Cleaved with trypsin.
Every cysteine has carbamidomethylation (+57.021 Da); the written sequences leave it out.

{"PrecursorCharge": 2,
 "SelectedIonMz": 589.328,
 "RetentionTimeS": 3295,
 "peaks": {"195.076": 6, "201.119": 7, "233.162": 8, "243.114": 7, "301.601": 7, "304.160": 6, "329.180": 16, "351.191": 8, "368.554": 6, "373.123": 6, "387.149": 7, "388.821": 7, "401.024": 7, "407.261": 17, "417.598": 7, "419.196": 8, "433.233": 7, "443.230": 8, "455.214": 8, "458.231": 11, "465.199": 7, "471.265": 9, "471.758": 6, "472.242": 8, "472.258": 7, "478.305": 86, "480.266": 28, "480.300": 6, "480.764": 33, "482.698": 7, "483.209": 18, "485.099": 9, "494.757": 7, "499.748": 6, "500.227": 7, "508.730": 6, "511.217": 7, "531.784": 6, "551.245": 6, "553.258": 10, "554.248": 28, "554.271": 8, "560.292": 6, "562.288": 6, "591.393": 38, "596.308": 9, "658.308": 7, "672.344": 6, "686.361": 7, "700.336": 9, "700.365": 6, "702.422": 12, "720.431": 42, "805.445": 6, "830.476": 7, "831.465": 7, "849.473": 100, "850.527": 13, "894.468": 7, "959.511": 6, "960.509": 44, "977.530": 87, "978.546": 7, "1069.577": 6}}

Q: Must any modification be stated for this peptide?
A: Nope.

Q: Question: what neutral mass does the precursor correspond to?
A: 1176.641 Da, from (m/z − 1.00728) × 2.

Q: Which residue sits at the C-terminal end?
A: Lysine, symbol K.

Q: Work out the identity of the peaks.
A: {"407.261": "y3 +FLK", "478.305": "y4 +A", "591.393": "y5 +I", "720.431": "y6 +E", "849.473": "y7 +E", "977.530": "y8 +Q", "329.180": "b3 +SLQ", "458.231": "b4 +E", "700.365": "b6 +EI", "702.422": "y6-18", "831.465": "y7-18", "959.511": "y8-18", "960.509": "y8-17", "480.266": "y8-18^2", "480.764": "y8-17^2", "387.149": "int QEE"}

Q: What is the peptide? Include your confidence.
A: SLQEEIAFLK
Probability: 99%

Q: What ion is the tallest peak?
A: m/z 849.473 is assigned as y7, that is, the last 7 residues (EEIAFLK), charge 1+.

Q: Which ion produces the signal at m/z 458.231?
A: m/z 458.231 is labelled b4, which refers to the first 4 residues (SLQE), charge 1+.

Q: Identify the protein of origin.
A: Vimentin (VIM, P08670), residues 226 to 235.